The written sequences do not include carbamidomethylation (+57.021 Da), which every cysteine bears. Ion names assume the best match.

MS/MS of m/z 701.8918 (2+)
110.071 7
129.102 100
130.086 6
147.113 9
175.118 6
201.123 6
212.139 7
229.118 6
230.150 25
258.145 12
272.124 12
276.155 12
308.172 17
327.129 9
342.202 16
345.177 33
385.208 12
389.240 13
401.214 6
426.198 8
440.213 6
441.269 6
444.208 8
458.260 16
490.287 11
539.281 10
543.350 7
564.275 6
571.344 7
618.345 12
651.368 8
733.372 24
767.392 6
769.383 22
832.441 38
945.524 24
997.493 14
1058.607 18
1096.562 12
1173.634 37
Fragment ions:
- 147.11: y1
- 276.16: y2
- 389.24: y3
- 490.29: y4
- 618.35: y5
- 733.37: y6
- 832.44: y7
- 945.52: y8
- 1058.61: y9
- 1173.63: y10
- 651.37: y11(2+)
- 230.15: b2
- 345.18: b3
- 458.26: b4
- 571.34: b5
- 129.10: y1-H2O
- 130.09: y1-NH3
- 258.15: y2-H2O
- 212.14: b2-H2O
- 543.35: a5
- 201.12: int(DL-CO)
- 229.12: int(DL)
- 342.20: int(DLI)
- 441.27: int(DLIV)
- 444.21: int(VDQT)
Interpretation: TKDLIVDQTIEK (confidence 0.85); or TKDLLVDQTIEK (confidence 0.15)
Leucine and isoleucine cannot be told apart here.
Modifications: none
Calculated mass: 1401.7715 Da
Precursor error: -1.8 ppm
Share of listed intensity explained: 75%
Bonds covered: 11 of 11
Neutral mass: 1401.769 Da
Residues the ladder does not order: none

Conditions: The sample is from Homo sapiens. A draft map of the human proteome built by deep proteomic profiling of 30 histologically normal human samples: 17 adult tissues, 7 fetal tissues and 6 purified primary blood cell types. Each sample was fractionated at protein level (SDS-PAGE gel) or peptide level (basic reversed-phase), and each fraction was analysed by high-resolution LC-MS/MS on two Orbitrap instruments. Experimental condition: clinical group: histologically normal; time: adult; material: colon; extract: basic reversed-phase peptide fractionation; method: basic reversed-phase fractionation, LTQ Orbitrap Elite; fraction: 21. Cleaved with trypsin. Spectra were acquired by HCD fragmentation.